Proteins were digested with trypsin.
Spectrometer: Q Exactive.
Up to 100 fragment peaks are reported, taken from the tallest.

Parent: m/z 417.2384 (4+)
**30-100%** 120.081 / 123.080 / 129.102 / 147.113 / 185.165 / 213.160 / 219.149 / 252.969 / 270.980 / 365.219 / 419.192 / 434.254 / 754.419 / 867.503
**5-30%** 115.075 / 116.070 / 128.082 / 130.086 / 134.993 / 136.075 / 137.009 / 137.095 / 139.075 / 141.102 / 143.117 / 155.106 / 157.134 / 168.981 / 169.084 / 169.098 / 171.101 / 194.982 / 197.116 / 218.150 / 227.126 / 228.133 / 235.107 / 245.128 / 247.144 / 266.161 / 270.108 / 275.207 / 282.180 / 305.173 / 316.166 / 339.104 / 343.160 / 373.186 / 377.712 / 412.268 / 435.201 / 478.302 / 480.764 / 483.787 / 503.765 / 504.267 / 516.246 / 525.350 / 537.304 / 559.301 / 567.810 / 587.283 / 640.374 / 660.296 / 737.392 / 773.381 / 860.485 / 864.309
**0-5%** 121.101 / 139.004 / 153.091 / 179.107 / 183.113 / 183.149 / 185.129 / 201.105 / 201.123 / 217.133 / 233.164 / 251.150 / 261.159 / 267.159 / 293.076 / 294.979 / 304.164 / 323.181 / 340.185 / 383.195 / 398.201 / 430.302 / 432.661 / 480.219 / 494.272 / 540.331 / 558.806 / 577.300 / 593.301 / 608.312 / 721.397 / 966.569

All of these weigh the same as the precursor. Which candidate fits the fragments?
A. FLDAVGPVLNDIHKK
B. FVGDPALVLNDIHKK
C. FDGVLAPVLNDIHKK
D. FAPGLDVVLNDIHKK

Choice B (FVGDPALVLNDIHKK).

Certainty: very high
Marked peaks: 120.081: imm F; 129.102: y1-18; 130.086: y1-17; 147.113: y1; 219.149: a2; 247.144: b2; 270.108: internal GDP; 275.207: y2; 282.180: internal PAL; 304.164: b3; 343.160: internal LND; 377.712: y6^2; 412.268: y3; 419.192: b4; 434.254: y7^2; 480.219: internal NDIH; 483.787: y8^2; 494.272: internal DIHK; 516.246: b5; 525.350: y4; 540.331: y9^2; 587.283: b6; 640.374: y5; 737.392: y6-17; 754.419: y6; 867.503: y7; 966.569: y8
Apparently also in the isolation window: DFKPGDLIFAK (3+, m/z 417.56): 218.150: y2; 365.219: y3; 478.302: y4; 660.296: b6; 773.381: b7; 860.485: y8